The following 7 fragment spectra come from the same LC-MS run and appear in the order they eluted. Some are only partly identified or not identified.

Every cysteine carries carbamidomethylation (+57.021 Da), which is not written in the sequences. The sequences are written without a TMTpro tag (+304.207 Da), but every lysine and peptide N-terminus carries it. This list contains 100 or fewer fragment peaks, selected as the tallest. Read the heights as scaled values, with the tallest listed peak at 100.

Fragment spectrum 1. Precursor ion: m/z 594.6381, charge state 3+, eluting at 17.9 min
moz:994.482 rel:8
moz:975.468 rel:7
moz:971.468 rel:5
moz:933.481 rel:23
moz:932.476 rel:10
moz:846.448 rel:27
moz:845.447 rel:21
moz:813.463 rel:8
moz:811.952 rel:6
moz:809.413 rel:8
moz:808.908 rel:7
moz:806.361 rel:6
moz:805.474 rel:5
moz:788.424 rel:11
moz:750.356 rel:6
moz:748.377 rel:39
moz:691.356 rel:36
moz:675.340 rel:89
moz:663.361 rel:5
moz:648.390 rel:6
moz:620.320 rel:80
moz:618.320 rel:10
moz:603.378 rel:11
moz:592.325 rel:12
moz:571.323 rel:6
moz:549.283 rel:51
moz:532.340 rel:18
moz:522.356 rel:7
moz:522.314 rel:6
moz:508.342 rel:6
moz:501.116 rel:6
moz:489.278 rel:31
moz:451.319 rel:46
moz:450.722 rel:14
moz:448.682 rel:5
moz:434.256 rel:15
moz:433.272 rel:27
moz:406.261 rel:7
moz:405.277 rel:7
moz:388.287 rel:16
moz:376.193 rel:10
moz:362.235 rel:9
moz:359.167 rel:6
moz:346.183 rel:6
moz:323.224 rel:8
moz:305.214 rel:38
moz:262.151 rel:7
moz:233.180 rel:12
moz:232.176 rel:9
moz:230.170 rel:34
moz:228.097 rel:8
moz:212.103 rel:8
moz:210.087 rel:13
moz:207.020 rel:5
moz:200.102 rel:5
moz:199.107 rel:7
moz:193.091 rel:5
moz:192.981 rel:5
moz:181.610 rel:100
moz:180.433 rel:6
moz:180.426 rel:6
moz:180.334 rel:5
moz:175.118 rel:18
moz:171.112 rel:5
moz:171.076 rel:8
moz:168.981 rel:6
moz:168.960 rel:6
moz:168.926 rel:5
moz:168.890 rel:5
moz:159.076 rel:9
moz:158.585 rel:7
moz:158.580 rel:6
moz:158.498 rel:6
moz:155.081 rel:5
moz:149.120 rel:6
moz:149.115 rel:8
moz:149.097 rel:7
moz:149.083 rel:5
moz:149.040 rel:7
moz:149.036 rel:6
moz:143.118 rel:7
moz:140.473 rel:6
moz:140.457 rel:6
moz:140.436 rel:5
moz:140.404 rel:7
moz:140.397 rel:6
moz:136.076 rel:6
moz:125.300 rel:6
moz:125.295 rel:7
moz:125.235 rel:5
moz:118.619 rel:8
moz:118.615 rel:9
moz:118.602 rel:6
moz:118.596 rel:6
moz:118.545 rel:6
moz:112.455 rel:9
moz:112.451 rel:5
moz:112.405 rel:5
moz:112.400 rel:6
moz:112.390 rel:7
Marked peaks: 675.340 (y6+); 620.320 (b3+); 549.283 (b2+); 748.377 (b5+); 305.214 (tag ion); 691.356 (b4+); 489.278 (y4+); 846.448 (y8+ isotope); 933.481 (y9+ isotope); 845.447 (y8+); 175.118 (y1+); 434.256 (b1+); 592.325 (a3+); 788.424 (y7+); 932.476 (y9+); 618.320 (y5+); 376.193 (y3+); 262.151 (y2+); 406.261 (a1+); 975.468 (b8-H2O+); 359.167 (y3-NH3+); 663.361 (a4+); 200.102 (internal AAG)
Call: EDAAGTSGLGELNSR selected as M+1 [0.99]
PTMs: only the fixed ones | Observed mass: 1780.892 Da (M+1 peak) | Residues the ladder does not order: none

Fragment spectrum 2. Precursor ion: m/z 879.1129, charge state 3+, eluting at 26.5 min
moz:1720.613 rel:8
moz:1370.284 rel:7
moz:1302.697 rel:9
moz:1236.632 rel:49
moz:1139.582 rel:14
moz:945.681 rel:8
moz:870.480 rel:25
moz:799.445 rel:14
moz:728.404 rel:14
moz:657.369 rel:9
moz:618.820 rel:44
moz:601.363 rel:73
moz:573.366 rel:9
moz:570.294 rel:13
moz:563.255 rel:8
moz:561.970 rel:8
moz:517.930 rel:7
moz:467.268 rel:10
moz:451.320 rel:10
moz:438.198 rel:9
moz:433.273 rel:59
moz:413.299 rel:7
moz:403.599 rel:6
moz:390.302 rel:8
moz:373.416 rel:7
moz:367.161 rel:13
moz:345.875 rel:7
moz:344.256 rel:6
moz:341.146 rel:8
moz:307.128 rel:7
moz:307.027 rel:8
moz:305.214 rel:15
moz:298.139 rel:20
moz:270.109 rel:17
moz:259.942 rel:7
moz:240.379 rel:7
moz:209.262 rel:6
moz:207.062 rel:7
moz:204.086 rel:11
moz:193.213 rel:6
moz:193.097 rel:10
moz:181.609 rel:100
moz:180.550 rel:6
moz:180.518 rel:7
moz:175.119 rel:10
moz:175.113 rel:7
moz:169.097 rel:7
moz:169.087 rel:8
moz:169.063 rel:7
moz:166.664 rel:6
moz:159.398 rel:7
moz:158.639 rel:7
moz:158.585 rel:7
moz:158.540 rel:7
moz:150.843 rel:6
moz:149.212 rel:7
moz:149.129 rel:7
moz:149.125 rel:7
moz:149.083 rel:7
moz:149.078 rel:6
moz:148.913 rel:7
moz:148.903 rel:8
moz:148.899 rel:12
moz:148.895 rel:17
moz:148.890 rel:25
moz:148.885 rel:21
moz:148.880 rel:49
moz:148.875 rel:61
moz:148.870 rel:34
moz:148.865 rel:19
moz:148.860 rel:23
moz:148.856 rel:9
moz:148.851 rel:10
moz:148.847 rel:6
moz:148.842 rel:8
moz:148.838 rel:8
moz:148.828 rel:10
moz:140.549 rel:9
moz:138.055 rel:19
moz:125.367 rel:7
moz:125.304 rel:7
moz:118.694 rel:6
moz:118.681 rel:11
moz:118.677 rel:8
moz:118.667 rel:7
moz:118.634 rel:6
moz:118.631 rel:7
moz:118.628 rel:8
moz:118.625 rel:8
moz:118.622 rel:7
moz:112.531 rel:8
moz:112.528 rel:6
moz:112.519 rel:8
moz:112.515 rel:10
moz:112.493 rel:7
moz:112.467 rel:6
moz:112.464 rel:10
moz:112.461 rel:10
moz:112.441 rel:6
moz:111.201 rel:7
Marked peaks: 601.363 (b3+); 433.273 (b1+); 1236.632 (y14+); 618.820 (y14++); 870.480 (y10+); 298.139 (internal PAE); 270.109 (internal PGD); 305.214 (tag ion); 1139.582 (y13+); 799.445 (y9+); 728.404 (y8+); 367.161 (internal PPGD); 570.294 (y13++); 175.119 (y1+); 657.369 (y7+); 438.198 (internal PPGDA); 573.366 (a3+); 341.146 (internal PGDA)
Call: QPAPAEEN[Deamidated]GSLPPGDAAASAPLGGR [0.90]
PTMs: deamidation on N8 | Error: -1.6 ppm | Observed mass: 2634.317 Da | Residues the ladder does not order: P2-A3, P4-L11, P13-D15, S19-G24

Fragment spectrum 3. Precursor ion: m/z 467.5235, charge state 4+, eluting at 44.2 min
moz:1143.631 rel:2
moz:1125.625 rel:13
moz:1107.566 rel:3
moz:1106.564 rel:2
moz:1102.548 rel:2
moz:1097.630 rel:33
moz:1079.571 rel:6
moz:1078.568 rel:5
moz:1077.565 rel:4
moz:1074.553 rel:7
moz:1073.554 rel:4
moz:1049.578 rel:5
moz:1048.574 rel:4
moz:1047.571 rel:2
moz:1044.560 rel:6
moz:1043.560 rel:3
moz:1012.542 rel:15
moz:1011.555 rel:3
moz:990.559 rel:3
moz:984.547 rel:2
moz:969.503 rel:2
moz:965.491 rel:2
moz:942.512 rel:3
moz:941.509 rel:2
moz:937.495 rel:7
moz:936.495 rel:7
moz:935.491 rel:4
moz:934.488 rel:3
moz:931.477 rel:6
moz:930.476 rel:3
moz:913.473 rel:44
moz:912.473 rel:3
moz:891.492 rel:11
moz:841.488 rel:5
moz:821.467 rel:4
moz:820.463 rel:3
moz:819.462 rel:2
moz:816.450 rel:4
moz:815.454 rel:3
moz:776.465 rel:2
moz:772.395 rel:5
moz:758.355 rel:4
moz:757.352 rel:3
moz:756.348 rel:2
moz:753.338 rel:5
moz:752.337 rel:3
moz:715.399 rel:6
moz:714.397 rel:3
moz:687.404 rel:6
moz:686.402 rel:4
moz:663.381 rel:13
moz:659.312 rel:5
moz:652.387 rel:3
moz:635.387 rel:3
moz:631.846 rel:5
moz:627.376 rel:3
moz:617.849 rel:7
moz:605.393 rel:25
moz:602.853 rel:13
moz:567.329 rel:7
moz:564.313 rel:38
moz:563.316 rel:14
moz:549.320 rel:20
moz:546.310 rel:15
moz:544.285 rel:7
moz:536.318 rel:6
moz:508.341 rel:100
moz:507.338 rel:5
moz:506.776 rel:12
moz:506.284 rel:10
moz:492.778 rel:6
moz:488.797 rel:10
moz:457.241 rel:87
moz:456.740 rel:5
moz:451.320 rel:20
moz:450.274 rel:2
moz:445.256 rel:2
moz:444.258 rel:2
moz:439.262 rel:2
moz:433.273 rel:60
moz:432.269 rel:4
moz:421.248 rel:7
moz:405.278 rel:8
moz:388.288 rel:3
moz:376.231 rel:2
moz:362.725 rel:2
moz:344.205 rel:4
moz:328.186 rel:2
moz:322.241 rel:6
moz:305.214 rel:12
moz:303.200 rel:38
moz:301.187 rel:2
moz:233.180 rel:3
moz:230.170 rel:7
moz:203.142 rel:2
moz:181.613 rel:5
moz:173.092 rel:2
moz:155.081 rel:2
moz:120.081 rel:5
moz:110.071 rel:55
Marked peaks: -
Call: unassigned
Observed mass: 1866.065 Da

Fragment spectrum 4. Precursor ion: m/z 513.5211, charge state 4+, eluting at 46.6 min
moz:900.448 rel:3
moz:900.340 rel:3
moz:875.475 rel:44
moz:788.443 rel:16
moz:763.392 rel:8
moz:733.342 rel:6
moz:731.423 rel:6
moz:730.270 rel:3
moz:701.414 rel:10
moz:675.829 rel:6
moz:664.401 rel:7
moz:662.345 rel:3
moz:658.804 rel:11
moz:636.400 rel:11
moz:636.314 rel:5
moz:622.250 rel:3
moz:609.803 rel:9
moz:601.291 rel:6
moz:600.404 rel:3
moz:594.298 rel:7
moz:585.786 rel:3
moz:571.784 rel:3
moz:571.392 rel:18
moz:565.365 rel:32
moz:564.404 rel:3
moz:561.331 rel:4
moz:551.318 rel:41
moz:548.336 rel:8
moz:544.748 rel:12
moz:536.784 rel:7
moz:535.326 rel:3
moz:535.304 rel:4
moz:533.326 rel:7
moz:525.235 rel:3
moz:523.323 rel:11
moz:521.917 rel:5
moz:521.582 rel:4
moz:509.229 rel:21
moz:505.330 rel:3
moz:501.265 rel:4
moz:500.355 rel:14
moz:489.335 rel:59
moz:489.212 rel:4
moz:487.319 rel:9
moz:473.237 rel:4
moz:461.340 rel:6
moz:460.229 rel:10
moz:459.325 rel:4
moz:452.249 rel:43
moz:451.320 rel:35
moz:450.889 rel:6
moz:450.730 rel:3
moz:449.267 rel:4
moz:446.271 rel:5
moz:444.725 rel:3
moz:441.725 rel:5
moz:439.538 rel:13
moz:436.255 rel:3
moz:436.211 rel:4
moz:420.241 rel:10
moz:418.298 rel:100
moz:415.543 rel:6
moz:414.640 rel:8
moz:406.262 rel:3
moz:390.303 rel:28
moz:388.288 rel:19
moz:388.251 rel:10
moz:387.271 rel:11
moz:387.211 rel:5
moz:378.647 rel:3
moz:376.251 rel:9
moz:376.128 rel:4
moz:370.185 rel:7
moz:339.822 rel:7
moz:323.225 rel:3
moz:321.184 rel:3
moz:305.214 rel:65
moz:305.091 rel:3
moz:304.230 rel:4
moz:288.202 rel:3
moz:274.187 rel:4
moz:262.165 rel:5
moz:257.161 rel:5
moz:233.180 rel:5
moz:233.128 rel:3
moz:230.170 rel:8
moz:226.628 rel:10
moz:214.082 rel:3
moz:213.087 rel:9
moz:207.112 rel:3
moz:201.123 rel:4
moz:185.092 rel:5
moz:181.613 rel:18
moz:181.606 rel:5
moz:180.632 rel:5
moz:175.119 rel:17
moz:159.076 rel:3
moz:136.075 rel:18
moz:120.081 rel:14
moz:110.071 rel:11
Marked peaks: 418.298 (b1+); 305.214 (tag ion); 489.335 (b2+); 451.320 (y1+); 565.365 (y2+); 390.303 (a1+); 136.075 (Imm-Y); 636.400 (y3+); 701.414 (b4+); 548.336 (y2-NH3+); 594.298 (y8++); 536.784 (y7++); 461.340 (a2+); 675.829 (y9++); 733.342 (y10++); 501.265 (y6++); 436.211 (y5-NH3++); 585.786 (y8-NH3++); 444.725 (y5++)
Call: LAPDYDALDVANK with a calcium ion in place of two protons (+37.947 Da); the site is not settled [0.90]
Observed mass: 2050.055 Da

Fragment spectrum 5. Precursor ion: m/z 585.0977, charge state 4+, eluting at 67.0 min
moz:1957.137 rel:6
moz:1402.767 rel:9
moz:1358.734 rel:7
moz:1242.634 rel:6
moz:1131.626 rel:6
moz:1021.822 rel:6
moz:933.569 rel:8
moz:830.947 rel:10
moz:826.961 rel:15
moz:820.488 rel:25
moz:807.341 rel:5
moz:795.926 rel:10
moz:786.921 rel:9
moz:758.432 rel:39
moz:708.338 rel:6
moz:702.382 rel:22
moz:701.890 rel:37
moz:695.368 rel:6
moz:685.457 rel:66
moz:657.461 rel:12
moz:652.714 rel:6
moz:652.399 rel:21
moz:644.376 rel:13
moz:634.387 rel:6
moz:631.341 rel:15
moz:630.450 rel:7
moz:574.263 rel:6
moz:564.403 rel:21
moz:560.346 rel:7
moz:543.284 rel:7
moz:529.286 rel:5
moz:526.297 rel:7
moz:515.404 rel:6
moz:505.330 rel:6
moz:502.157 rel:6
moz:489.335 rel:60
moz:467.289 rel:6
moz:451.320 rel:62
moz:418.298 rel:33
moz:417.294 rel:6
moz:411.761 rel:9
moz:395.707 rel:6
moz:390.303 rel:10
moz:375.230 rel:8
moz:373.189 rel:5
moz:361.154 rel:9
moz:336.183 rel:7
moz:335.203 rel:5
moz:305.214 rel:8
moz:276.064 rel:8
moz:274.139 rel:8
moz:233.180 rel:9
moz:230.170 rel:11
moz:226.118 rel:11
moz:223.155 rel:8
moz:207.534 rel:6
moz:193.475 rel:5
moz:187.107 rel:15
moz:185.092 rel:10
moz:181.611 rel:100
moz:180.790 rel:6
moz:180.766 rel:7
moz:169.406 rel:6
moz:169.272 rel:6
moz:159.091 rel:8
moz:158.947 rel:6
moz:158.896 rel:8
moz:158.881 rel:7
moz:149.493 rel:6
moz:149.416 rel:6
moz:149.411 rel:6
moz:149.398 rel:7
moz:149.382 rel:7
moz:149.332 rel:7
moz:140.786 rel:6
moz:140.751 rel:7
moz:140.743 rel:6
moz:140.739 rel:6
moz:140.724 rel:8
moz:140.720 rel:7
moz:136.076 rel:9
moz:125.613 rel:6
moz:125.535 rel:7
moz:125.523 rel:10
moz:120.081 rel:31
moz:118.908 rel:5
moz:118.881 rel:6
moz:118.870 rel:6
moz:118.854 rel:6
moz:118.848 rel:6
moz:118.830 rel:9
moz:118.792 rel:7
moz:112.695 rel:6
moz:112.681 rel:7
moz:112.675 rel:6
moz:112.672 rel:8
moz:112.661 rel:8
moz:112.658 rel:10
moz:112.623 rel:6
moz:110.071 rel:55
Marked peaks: 685.457 (b4+); 451.320 (y1+); 489.335 (b2+); 110.071 (Imm-H); 758.432 (y11++); 701.890 (y10++); 418.298 (b1+); 564.403 (y2+); 826.961 (y12++); 644.376 (y9++); 657.461 (a4+); 830.947 (b13++); 390.303 (a1+); 411.761 (b5++); 1402.767 (y10+); 305.214 (tag ion); 695.368 (b10++)
Call: IAPVHIDTESISALIK, carrying a sodium ion in place of a proton (+21.982 Da) at an undetermined site [0.90]
Observed mass: 2336.362 Da

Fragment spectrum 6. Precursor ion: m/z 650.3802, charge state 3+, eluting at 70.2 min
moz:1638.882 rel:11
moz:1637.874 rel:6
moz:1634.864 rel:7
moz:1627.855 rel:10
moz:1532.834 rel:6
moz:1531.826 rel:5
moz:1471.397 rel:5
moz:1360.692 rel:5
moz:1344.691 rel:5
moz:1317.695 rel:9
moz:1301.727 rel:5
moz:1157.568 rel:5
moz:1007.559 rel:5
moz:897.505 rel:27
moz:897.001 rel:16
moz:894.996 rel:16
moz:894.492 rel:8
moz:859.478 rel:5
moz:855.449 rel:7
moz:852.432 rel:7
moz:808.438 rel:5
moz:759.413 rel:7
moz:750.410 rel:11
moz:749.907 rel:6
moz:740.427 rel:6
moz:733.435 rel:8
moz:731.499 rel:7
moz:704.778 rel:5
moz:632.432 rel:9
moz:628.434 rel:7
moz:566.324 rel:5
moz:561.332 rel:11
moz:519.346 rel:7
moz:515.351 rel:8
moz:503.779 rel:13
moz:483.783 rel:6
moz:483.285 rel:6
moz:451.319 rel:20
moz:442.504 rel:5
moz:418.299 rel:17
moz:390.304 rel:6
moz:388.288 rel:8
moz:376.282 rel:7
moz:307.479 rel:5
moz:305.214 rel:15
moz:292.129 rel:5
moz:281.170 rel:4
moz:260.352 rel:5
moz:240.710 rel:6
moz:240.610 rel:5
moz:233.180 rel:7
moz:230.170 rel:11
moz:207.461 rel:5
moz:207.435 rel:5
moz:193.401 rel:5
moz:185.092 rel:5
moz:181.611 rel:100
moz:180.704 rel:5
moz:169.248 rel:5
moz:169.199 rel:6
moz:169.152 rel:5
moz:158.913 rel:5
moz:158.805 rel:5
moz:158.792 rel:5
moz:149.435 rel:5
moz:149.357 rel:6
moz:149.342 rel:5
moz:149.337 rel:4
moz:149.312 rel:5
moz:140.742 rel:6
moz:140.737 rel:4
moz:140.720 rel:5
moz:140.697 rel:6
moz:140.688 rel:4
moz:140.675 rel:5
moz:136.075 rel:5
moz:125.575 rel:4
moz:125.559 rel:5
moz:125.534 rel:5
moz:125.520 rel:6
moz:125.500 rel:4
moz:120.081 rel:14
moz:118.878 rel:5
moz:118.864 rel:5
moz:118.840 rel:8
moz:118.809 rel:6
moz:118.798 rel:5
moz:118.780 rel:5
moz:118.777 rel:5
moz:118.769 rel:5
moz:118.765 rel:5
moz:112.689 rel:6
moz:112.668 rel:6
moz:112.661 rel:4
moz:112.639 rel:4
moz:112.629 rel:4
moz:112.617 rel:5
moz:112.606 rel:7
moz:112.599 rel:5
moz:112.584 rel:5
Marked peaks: 451.319 (y1+); 418.299 (b1+); 305.214 (tag ion); 120.081 (Imm-F); 503.779 (y6++); 1317.695 (y9+); 632.432 (b3+); 519.346 (b2+); 390.304 (a1+); 1532.834 (y11+ isotope); 1531.826 (y11+); 859.478 (y5+)
Call: ITLPVDFVTADK plus a sodium ion in place of a proton (+21.982 Da), site not determined [0.40]
Observed mass: 1948.119 Da

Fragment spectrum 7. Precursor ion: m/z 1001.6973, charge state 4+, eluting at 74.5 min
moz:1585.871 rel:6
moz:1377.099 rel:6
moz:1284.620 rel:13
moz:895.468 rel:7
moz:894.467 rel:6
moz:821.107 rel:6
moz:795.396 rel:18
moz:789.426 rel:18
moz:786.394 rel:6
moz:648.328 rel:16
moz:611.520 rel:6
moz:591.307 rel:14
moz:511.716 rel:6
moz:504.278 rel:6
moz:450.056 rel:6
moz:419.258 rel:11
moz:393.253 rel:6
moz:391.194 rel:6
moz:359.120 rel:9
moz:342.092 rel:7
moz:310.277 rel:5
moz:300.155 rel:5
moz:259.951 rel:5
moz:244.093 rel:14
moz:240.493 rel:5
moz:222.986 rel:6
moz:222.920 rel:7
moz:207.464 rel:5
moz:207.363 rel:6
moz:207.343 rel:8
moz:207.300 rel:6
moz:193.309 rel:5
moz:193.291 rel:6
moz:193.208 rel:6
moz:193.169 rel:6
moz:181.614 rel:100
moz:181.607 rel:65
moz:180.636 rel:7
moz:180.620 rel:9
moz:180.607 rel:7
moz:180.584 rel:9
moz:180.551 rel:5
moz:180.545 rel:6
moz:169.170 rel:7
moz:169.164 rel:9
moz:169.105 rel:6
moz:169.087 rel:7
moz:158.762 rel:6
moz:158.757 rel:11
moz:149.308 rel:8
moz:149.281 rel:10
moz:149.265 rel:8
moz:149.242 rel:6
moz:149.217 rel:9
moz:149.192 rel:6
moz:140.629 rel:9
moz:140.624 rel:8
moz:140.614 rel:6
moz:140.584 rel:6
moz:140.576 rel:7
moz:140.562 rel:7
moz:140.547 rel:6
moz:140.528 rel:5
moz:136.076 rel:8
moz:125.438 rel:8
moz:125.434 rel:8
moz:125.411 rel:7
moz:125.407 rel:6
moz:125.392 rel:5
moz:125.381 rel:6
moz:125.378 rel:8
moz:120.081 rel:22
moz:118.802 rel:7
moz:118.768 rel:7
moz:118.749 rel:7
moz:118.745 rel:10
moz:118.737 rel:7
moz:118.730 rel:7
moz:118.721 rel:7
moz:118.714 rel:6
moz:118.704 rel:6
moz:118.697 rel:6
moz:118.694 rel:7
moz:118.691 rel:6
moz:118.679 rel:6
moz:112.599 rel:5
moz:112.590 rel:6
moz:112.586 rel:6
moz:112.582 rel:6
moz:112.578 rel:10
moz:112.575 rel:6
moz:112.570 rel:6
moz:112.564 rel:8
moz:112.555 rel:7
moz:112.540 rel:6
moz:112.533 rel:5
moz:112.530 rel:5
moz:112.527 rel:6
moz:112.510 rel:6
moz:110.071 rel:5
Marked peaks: 120.081 (Imm-F); 795.396 (b5+); 789.426 (y6+); 648.328 (b4+); 591.307 (b3+); 1284.620 (y11+); 419.258 (b1+); 136.076 (Imm-Y); 895.468 (b6+ isotope); 894.467 (b6+); 504.278 (y4+); 391.194 (y3+); 110.071 (Imm-H)
Call: NGDGFVDQDEYIADMFSHEEN[Deamidated]GPEPDWVLSER selected as M+1 [0.85]
PTMs: deamidation on N21 | Observed mass: 4002.760 Da (M+1 peak) | Residues the ladder does not order: G2-D3, D7-N21, G22-D26, W27-V28, S30-R32

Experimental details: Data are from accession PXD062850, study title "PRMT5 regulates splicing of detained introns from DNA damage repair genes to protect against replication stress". In terms of species, the sample is from Homo sapiens. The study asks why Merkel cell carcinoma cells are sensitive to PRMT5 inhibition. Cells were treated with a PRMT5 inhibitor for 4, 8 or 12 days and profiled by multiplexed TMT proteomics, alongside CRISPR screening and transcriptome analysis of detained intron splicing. Sample details: material: Merkel cell carcinoma cells. For digestion, trypsin was used. The spectra come from Orbitrap Eclipse, and fragmentation was by HCD.